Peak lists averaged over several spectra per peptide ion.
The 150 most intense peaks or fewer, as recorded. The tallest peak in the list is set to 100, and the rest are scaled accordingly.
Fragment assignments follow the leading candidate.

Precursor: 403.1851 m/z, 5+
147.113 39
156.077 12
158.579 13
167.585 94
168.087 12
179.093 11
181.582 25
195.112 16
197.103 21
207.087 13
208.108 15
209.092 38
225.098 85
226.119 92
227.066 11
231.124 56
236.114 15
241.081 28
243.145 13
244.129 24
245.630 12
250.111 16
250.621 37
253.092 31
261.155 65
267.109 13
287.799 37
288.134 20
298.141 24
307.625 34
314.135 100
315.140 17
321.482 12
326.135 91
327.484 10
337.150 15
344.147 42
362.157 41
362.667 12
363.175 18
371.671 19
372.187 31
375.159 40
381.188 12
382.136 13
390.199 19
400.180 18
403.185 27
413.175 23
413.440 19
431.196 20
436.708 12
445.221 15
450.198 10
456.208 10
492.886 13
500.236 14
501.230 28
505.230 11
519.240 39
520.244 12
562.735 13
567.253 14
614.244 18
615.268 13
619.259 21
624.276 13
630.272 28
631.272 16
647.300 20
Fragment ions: y1 +K at 147.113 | y2 +N at 261.155 | y3 +E at 390.199 | y4 +E at 519.240 | y5 +Q at 647.300 | y7^2 +NK at 445.221 | y9^2 +ED at 567.253 | y12^3 +DKH at 505.230 | b2 +HS at 225.098 | b3 +H at 362.157 | b3^2 at 181.582 | b4^2 +H at 250.111 | b5 +D at 614.244 | b5^2 at 307.625 | b6^2 +K at 371.671 | b9^3 +HED at 375.159 | b10^2 +N at 619.259 | b10^3 at 413.175 | y2-18 at 243.145 | y2-17 at 244.129 | y3-18 at 372.187 | y4-18 at 501.230 | y5-17 at 630.272 | y7-17^2 at 436.708 | b2-18 at 207.087 | b3-18 at 344.147 | b6-18^2 at 362.667 | b7-18^2 at 431.196 | a2 at 197.103 | precursor^5 at 403.185 | HD internal at 253.092 | HE internal at 267.109 | HDK internal at 381.188 | HED internal at 382.136 | y4+i at 520.244 | y5-17+i at 631.272
Peptide: HSHHDKHEDNKQEENK [99%]
Chemical formula: C81H122N30O31
Taxon: Homo sapiens
Residues whose order the peaks leave open: H1-S2, E8-D9

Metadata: Sampled organism(s): Homo sapiens. Fragmentation type: HCD.